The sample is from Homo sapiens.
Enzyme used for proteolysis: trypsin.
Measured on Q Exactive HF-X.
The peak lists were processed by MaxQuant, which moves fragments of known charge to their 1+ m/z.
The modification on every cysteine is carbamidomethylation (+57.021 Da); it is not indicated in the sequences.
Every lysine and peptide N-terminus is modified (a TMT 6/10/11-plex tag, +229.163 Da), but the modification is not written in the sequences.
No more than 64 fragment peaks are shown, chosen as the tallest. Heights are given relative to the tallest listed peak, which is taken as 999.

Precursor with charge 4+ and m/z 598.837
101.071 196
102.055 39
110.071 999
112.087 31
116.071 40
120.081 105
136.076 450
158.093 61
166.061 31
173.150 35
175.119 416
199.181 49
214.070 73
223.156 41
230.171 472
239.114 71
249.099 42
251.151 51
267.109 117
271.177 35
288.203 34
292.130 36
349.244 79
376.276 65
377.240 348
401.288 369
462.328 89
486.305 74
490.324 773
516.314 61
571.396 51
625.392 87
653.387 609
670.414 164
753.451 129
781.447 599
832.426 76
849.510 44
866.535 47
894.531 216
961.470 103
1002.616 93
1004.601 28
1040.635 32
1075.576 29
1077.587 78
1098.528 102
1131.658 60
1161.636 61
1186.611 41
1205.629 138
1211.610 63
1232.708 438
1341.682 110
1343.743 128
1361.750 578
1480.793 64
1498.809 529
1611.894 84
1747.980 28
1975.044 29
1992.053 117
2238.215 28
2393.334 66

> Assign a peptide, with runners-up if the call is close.
#1 FLYQLHETEKEDLIR (almost certain, 99%)

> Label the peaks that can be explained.
110.071 -> imm H, 490.324 -> b2, 653.387 -> b3, 781.447 -> b4, 1361.750 -> y9, 1498.809 -> y10, 230.171 -> cleaved tag, 136.076 -> imm Y, 1232.708 -> y8, 175.119 -> y1, 401.288 -> y3, 377.240 -> b1, 894.531 -> b5, 101.071 -> imm Q, 753.451 -> a4, 1343.743 -> y9-H2O, 1992.053 -> b12, 267.109 -> internal HE, 120.081 -> imm F, 1002.616 -> y6, 462.328 -> a2, 625.392 -> a3, 1611.894 -> y11, 349.244 -> a1, 239.114 -> internal HE-CO, 1480.793 -> y10-H2O, 158.093 -> y1-NH3, 516.314 -> y4, 1131.658 -> y7, 251.151 -> internal LH, 866.535 -> a5, 249.099 -> internal HE-H2O, 223.156 -> internal LH-CO, 102.055 -> imm E, 292.130 -> internal YQ, 271.177 -> y2-NH3, 288.203 -> y2, 112.087 -> imm R-NH3, 1747.980 -> b10

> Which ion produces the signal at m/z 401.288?
Ion y3 is the peak at m/z 401.288: the last 3 residues (LIR), charge 1+.

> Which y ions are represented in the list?
y1, y2, y3, y4, y6, y7, y8, y9, y10 and y11.

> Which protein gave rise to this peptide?
U5 small nuclear ribonucleoprotein 200 kDa helicase (SNRNP200, O75643), residues 359 to 373.

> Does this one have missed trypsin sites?
1, after K10.